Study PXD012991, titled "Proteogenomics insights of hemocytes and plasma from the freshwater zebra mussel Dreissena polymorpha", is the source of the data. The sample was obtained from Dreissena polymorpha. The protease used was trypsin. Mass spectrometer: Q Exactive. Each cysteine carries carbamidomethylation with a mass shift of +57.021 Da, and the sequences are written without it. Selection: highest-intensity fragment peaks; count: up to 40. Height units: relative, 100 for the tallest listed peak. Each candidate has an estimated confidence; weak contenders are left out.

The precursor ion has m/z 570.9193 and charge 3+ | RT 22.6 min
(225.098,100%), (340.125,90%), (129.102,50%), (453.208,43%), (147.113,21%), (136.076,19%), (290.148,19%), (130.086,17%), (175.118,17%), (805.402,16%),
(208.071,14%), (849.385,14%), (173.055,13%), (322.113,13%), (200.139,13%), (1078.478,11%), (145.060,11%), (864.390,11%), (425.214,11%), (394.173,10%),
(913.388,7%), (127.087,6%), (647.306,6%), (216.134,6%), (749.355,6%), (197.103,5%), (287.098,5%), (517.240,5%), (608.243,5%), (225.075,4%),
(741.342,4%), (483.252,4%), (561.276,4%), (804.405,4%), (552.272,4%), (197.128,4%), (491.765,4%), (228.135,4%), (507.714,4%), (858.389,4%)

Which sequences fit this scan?
DGGGMSKDVDEDRMAK
Match confidence: confident, 99%
Competing matches: none

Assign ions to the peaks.
129.102 y1-H2O+, 130.086 y1-NH3+, 145.060 a2+, 147.113 y1+, 173.055 b2+, 200.139 y2-H2O+, 287.098 b4+, 647.306 y11++, 741.342 y13++, 749.355 y6+, 864.390 y7+, 1078.478 y9+